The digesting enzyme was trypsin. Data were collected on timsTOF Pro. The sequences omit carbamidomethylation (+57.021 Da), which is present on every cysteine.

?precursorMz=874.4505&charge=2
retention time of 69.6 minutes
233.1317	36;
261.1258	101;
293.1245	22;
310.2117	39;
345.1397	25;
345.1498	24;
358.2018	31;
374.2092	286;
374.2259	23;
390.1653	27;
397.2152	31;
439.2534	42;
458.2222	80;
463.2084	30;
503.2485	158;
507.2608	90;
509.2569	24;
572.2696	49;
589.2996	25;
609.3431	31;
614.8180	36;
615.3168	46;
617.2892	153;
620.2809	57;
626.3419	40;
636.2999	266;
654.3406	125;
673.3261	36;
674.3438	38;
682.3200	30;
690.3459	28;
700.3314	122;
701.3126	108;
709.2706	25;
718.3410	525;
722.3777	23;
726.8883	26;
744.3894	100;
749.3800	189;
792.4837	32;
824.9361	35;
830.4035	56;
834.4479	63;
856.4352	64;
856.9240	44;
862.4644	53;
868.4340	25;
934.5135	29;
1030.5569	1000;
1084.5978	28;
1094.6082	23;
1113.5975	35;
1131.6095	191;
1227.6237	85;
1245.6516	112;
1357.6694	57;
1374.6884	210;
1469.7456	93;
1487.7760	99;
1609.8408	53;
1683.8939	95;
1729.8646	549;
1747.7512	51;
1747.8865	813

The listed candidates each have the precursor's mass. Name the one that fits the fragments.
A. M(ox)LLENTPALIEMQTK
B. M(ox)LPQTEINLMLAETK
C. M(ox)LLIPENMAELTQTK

Best fit: A
Matching the b and y ions to the spectrum gives 15 for A, 3 for B and 5 for C.

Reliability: very high
Peaks accounted for: 1030.5569: y9 | 1747.8865: prec | 718.3410: b6 | 374.2092: b3 | 636.2999: y5 | 1374.6884: y12 | 1131.6095: y10 | 749.3800: y6 | 503.2485: b4 | 617.2892: b5 | 654.3406: b6-CH4SO | 700.3314: b6-H2O | 1245.6516: y11 | 701.3126: b6-NH3 | 261.1258: b2 | 744.3894: y13(2+) | 1487.7760: y13 | 1469.7456: y13-H2O | 507.2608: y4 | 1227.6237: y11-H2O | 458.2222: internal LENT | 1357.6694: y12-NH3 | 862.4644: y7 | 615.3168: y11-NH3(2+) isotope | 439.2534: b4-CH4SO | 310.2117: b3-CH4SO | 614.8180: y11-NH3(2+) | 233.1317: a2 | 1113.5975: y10-H2O | 358.2018: y3-H2O | 690.3459: a6 | 589.2996: a5 | 345.1397: internal ENT | 868.4340: b8-H2O